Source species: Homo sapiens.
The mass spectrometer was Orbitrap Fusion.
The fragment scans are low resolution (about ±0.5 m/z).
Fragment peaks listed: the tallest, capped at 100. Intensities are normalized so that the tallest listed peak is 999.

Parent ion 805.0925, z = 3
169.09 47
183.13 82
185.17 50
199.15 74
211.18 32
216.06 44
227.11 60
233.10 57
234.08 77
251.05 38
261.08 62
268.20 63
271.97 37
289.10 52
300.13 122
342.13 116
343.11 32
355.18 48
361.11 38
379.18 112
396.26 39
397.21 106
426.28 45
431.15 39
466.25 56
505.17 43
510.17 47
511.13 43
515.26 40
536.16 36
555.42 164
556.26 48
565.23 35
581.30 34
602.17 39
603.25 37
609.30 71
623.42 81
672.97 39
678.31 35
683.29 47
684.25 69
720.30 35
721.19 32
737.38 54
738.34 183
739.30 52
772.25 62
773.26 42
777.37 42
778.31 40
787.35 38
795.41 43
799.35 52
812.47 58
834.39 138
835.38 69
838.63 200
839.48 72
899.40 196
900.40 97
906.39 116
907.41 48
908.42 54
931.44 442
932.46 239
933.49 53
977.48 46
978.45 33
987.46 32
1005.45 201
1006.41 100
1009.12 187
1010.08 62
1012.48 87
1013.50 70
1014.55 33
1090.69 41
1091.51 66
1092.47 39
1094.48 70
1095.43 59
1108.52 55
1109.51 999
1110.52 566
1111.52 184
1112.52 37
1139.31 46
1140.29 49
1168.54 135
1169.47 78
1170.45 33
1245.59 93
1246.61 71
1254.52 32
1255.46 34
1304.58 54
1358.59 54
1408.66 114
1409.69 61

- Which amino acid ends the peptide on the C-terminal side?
  Arginine (R)

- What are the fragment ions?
  185.17: y1 +R[Label:13C(6)15N(4)] | 426.28: y3 +LQ | 684.25: y5 +EE | 812.47: y6 +Q | 899.40: y7 +S | 1012.48: y8 +L | 1109.51: y9 +P | 1245.59: y10 +K[Label:13C(6)15N(2)] | 1408.66: y11 +Y | 838.63: y14^2 +PAV | 1009.12: y17^2 +PED | 1090.69: y18^2 +Y | 234.08: b2 +K[Label:13C(6)15N(2)]P | 397.21: b3 +Y | 738.34: b6 +PED | 906.39: b8 +PA | 1005.45: b9 +V | 1168.54: b10 +Y | 1304.58: b11 +K[Label:13C(6)15N(2)] | 1091.51: y9-H2O | 379.18: b3-H2O | 720.30: b6-H2O | 987.46: b9-H2O | 555.42: y9^2 or y4 | 623.42: y10^2 or b5 | 739.30: b6 isotope | 900.40: y7 isotope | 907.41: b8 isotope | 1006.41: b9 isotope | 1013.50: y8 isotope | 1110.52: y9 isotope | 1169.47: b10 isotope | 1246.61: y10 isotope | 1409.69: y11 isotope

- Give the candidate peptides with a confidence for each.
  1. K[Label:13C(6)15N(2)]PYPEDPAVYK[Label:13C(6)15N(2)]PLSQEELQR[Label:13C(6)15N(4)] [0.99]

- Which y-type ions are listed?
  y1, y3, y5, y6, y7, y8, y9, y10, y11, y14, y17 and y18.

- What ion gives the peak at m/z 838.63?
  The ion y14^2 accounts for m/z 838.63: the last 14 residues (PAVYKPLSQEELQR), charge 2+.